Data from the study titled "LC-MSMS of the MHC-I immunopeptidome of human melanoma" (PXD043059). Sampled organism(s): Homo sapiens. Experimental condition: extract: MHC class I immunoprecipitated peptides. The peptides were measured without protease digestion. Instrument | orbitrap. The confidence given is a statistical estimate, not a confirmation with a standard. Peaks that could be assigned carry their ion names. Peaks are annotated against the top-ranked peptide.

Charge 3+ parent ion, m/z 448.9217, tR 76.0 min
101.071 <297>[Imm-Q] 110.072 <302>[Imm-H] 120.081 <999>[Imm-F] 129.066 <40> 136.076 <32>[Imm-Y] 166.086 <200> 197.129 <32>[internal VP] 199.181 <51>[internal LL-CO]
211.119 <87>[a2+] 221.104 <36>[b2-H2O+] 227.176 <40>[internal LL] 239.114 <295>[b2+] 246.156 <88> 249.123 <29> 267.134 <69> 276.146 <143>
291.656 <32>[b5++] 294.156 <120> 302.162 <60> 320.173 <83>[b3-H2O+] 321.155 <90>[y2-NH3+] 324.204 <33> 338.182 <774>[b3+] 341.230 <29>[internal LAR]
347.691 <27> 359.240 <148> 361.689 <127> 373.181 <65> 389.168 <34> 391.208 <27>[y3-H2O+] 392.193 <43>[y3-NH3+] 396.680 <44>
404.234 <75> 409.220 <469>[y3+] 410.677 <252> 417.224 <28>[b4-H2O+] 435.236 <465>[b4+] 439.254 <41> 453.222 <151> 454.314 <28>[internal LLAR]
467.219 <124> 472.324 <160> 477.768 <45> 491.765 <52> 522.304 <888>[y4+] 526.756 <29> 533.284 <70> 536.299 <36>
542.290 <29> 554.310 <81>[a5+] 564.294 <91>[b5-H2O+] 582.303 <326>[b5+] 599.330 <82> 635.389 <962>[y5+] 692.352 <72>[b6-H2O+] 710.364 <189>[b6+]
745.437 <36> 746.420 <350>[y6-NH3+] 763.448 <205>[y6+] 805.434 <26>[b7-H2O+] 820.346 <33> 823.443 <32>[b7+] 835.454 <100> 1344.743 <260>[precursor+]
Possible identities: {"HTVPFQLLARY": 0.99}
Formula: C64H97N17O15
Error: +6.1 ppm
Explained intensity: 75%
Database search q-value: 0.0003
Source protein: Galectin-3-binding protein (LGALS3BP, Q08380)
Protein positions: 384-394
Organism: Homo sapiens
Precursor neutral mass: 1343.743 Da